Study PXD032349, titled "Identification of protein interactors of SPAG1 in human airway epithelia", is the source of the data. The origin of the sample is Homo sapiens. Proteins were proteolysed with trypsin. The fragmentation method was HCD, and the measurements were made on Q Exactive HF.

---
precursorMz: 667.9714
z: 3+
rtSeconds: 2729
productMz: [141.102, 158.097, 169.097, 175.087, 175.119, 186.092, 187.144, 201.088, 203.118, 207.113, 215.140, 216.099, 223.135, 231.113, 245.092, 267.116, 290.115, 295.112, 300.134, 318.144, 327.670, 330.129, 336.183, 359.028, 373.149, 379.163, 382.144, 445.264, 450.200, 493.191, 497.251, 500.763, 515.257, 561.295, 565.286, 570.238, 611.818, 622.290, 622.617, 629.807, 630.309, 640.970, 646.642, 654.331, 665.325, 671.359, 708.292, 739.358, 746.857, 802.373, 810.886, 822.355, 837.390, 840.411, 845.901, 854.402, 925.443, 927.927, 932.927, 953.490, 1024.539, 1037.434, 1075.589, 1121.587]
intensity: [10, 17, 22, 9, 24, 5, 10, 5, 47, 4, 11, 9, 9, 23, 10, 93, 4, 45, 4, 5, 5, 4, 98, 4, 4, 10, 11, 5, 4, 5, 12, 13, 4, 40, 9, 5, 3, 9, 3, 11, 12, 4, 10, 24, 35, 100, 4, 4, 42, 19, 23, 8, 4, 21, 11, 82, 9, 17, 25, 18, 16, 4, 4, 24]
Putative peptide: M[Oxidation]FSQYAEELTDPENRR
Confidence: confident, 99%
PTMs: oxidation on M1
Error: +1.3 ppm
Neutral mass: 2000.892 Da
Residues the ladder does not order: M1-F2, L9-D11, P12-E13, N14-R15
Fragment annotation: 671.36 y5, 336.18 y5++, 267.12 a2, 854.40 y14++, 295.11 b2, 746.86 y12++, 665.33 y11++, 654.33 y5-NH3, 175.12 y1, 810.89 y13++, 231.11 b2-CH4SO, 802.37 y13-NH3++, 500.76 y8++, 497.25 internal-PENR, 630.31 y10++ iso1, 215.14 internal-LT, 629.81 y10++, 382.14 b3, 187.14 internal-LT-CO, 646.64 prec-CH4SO+++, 379.16 internal-SQY, 565.29 y9++, 223.14 y3++, 216.10 internal-SQ, 318.14 b3-CH4SO, 493.19 internal-YAEE, 445.26 y3, 327.67 y5-NH3++, 201.09 internal-AE, 330.13 internal-AEE, 450.20 internal-SQYA